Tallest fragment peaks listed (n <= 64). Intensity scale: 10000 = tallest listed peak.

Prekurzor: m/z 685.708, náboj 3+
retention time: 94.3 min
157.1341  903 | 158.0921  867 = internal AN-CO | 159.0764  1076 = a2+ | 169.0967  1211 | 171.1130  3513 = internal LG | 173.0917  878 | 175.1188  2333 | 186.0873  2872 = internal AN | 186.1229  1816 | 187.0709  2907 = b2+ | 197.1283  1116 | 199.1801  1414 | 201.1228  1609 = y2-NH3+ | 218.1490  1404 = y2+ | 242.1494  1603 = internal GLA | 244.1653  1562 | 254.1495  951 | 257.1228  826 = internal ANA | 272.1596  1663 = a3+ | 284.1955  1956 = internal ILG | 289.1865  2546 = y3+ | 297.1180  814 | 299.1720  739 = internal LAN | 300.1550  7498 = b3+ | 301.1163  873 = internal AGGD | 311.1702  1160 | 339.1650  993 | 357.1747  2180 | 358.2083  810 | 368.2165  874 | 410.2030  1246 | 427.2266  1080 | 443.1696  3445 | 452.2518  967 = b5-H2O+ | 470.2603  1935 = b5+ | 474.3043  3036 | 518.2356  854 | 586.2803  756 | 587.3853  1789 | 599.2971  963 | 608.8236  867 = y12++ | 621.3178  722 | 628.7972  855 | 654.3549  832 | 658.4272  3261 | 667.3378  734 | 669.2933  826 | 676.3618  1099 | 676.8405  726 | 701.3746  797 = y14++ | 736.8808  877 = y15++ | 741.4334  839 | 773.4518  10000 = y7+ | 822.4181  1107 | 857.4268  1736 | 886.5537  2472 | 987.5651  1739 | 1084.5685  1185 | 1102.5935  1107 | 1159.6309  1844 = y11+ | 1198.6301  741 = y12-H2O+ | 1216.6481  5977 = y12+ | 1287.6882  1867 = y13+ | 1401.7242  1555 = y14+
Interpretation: ADILGLANAGGDTINAIK[Carboxymethyl]AAK - likely
Observed mass: 2054.102 Da

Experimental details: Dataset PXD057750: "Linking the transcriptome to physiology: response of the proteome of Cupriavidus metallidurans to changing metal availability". Sample from Cupriavidus metallidurans CH34. The sample was digested using trypsin. MS2 spectra: HCD, acquired on Orbitrap Exploris 480.